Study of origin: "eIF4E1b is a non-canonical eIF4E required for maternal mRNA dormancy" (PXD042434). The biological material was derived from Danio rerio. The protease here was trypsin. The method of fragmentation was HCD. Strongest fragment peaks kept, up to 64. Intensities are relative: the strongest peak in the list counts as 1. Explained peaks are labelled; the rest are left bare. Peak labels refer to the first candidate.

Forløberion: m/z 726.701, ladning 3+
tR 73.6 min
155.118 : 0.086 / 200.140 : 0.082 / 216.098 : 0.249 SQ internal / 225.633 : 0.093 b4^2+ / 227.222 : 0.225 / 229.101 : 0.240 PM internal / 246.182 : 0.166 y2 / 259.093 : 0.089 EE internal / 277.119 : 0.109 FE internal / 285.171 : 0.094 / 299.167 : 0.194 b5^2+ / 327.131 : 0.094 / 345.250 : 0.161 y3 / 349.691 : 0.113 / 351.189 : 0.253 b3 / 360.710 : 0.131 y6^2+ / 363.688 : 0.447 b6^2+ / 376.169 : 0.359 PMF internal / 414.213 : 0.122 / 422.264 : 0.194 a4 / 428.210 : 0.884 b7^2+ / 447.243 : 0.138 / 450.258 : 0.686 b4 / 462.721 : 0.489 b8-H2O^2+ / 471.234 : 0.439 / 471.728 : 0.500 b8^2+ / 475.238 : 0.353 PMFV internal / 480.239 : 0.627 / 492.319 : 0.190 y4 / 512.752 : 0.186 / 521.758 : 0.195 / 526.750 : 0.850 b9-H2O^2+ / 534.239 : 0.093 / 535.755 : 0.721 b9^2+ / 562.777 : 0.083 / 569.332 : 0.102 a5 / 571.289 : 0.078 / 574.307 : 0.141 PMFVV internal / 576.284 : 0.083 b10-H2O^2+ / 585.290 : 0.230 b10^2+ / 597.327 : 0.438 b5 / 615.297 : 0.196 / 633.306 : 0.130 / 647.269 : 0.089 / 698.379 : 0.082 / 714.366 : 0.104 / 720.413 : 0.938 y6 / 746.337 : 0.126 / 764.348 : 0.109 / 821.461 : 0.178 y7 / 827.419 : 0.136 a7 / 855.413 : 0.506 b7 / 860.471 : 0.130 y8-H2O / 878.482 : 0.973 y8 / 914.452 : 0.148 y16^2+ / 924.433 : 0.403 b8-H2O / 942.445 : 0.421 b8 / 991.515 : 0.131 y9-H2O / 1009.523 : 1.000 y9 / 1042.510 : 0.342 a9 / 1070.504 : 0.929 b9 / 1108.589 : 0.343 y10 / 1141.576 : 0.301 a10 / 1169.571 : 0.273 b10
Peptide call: RGHVFEESQVMGTPMFVVK - 99%
Modifications: none | Elemental formula: C97H152N26O27S2 | Theoretical neutral mass: 2177.0762 Da | Share of listed intensity explained: 82% | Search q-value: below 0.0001 | From protein: Elongation factor 2b (eef2b, Q6P3J5) | Location: 767-785 | Species: Danio rerio | Observed mass: 2177.081 Da